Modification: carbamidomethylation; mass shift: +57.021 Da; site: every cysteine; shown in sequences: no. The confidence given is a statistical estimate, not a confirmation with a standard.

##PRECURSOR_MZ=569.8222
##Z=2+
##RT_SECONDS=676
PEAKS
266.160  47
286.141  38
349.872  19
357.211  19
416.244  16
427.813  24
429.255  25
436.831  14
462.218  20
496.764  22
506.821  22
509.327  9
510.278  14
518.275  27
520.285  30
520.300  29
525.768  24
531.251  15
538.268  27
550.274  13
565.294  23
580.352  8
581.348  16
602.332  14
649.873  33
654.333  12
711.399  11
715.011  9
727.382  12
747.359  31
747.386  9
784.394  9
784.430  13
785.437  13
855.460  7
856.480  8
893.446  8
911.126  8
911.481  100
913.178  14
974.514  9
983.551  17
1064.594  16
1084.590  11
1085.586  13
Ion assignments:
  911.481 y(8)
  266.160 y(2)-H2O
  520.285 y(9)^2
  496.764 b(9)^2
  357.211 b(3)
  727.382 b(7)
  711.399 y(6)
  509.327 y(4)
  974.514 b(9)-H2O
  580.352 y(5)
  893.446 y(8)-H2O
  855.460 b(8)
Proposed peptide: VKEAMAPKHK - 99%
Modifications: none; Elemental formula: C50H87N15O13S; Calculated monoisotopic mass: 1137.6328 Da; Matched intensity: 32%; Protein match: Beta-casein (CSN2, P02666); Position in protein: 113-122; Organism: Bos taurus; Residues the ladder does not order: none

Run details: The sample comes from Caulobacter vibrioides NA1000. Recorded for this sample: strain: NA1000; material: whole cells. The peptides come from proteins digested with trypsin. Measurements were performed with timsTOF Pro as the instrument.